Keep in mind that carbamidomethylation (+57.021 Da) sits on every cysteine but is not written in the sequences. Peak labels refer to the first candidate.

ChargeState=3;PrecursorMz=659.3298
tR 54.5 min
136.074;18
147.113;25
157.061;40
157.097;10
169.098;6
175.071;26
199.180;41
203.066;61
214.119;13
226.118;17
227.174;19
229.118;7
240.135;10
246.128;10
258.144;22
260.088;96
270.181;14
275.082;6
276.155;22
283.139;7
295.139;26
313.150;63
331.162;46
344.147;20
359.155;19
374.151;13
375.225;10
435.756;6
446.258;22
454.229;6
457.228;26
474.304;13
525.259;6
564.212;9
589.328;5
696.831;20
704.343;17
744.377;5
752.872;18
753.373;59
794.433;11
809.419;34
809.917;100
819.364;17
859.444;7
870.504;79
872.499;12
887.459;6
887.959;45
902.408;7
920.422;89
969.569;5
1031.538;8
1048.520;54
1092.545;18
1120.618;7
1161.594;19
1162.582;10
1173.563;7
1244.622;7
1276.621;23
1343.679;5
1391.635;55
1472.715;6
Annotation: [(260.088, "b3"), (920.422, "y8"), (203.066, "b2"), (1391.635, "y12"), (1048.520, "y9"), (331.162, "a4"), (199.180, "internal LI-CO"), (809.419, "y14++"), (175.071, "a2"), (457.228, "internal LIDD"), (147.113, "y1"), (1276.621, "y11"), (258.144, "y2-H2O"), (446.258, "y4"), (276.155, "y2"), (344.147, "internal IDD"), (227.174, "internal LI"), (1161.594, "y10"), (359.155, "b4"), (752.872, "y13++"), (819.364, "y7"), (704.343, "y6"), (270.181, "internal GVL"), (375.225, "y3"), (157.097, "internal GV"), (902.408, "y8-H2O"), (229.118, "internal ID"), (887.459, "y16++"), (454.229, "b5-H2O")]
Candidate sequences: {"SDGVLIDDLKTDEEAVEK": "99%"}
Molecular formula: C83H138N20O35
Precursor mass error: +2.1 ppm
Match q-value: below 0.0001
Protein: MPE1 protein (SMACR_06615, A0A8S8ZP11)
Precursor neutral mass: 1974.968 Da
Residues the ladder does not order: S1-D2
Likely interfering peptide: VNCISPGYMDTALNKVPALDAQKK, 4+, precursor 659.09. Ions: b2 214.119, b3 374.151, y4 474.304, y5 589.328, y8 870.504, y9 969.569

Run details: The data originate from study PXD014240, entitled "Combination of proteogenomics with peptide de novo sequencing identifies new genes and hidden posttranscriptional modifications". Organism of origin: Sordaria macrospora. Recorded for this sample: strain: R19027 (wild type); genotype: wild type; genome: PRJNA391581; material: mycelium; time: 7 days; medium: BMM liquid medium; method: trypsin digestion, pH 8. Digest: trypsin.